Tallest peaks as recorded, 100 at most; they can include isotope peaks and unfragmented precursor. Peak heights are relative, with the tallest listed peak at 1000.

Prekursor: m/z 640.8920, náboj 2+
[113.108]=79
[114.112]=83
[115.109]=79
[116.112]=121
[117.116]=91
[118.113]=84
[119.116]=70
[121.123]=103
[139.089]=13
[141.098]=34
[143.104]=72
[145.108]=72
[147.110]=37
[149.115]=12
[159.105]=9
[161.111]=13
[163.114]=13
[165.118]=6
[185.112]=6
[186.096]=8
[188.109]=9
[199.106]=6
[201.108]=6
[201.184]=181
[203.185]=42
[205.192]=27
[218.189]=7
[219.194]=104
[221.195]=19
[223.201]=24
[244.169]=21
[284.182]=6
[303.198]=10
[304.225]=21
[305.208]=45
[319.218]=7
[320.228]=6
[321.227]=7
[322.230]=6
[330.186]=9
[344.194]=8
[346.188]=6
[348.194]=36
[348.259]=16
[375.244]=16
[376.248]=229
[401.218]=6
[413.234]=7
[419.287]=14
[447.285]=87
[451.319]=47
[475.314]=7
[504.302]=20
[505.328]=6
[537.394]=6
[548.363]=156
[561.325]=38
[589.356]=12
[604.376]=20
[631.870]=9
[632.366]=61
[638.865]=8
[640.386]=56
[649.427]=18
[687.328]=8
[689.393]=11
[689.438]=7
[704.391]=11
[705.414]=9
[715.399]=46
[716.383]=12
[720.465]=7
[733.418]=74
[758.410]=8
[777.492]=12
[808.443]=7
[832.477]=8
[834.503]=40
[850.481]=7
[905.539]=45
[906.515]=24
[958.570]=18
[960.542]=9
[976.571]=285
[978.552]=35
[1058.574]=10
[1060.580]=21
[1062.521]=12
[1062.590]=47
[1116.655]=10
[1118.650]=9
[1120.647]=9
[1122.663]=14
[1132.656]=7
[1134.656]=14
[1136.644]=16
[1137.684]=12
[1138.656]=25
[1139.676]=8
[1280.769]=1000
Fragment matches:
451.32	y1 +K(+304.21)
548.36	y2 +P
649.43	y3 +T
720.47	y4 +A
777.49	y5 +G
834.50	y6 +G
905.54	y7 +A
376.25	b1 +(+304.21)-A
447.29	b2 +A
504.30	b3 +G
561.33	b4 +G
632.37	b5 +A
733.42	b6 +T
715.40	b6-H2O
348.26	a1
419.29	a2
604.38	a5
113.11	tag reporter
114.11	tag reporter
115.11	tag reporter
116.11	tag reporter
117.12	tag reporter
118.11	tag reporter
119.12	tag reporter
121.12	tag reporter
Candidates:
1) (+304.21)-AAGGATPK(+304.21) 0.98
Modified residues: an iTRAQ 8-plex tag on the N-terminus and an iTRAQ 8-plex tag on K8
Elemental formula: C42[13C]14H97N15[15N]2O16
Precursor mass error: -1.2 ppm
Bonds covered: 7 of 7
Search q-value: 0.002
Source protein: Histone H1.2 (H1-2, P16403)
Taxon: Homo sapiens
Precursor neutral mass: 1279.769 Da
Order not shown by the fragments: none

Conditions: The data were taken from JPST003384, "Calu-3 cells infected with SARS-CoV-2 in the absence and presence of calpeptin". The sample material stems from Homo sapiens. Experimental condition: strain: Calu-3; material: cells. Proteolysis: trypsin. Instrument: TripleTOF 5600.